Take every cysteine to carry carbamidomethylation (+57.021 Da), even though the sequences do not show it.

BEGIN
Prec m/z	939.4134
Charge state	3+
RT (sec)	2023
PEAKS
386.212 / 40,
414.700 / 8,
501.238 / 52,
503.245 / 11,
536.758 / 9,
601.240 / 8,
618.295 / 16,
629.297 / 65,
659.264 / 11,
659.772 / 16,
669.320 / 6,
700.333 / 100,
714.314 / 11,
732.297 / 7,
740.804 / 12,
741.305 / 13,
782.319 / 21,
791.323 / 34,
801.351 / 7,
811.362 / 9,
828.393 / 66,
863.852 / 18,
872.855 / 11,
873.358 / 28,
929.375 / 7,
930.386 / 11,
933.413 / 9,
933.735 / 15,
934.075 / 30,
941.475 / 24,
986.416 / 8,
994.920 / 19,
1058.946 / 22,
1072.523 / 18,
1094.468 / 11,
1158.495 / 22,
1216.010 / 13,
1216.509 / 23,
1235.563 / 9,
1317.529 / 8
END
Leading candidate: NHEGYLSETDGNYTYMLQAQDPNR 0.99
PTMs: none | Formula: C119H174N34O44S | Monoisotopic mass: 2815.2144 Da | Precursor mass error: +1.4 ppm | Matched intensity: 93% | Bonds covered: 14 of 23 | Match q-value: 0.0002 | Taxon: Mycobacterium phage
Fragment assignments:
700.333: y6
828.393: y7
629.297: y5
501.238: y4
386.212: y3
791.323: b14 2+
934.075: precursor-NH3 3+ iso1
941.475: y8
1216.509: b21 2+ iso1
1158.495: b20 2+
1058.946: b18 2+
782.319: b14-H2O 2+
994.920: b17 2+
1072.523: y9
863.852: b15-H2O 2+
618.295: y10 2+
933.735: precursor-NH3 3+
741.305: b13 2+ iso1
1216.010: b21 2+
740.804: b13 2+
872.855: b15 2+
714.314: b6
659.264: b12 2+
930.386: b8
1094.468: b19 2+
1235.563: y10
811.362: y7-NH3
536.758: y9 2+
933.413: precursor-H2O 3+
986.416: b17-NH3 2+
414.700: y7 2+
601.240: b5
1317.529: b12
929.375: b16-H2O 2+
801.351: b7
732.297: b13-NH3 2+

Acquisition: Species of origin: Mycobacterium phage Bxb1. Sample details: material: purified phage particles; extract: SDS lysate, S-trap tryptic digest. Digestion of the proteins employed trypsin. Note that the instrument was timsTOF Pro 2.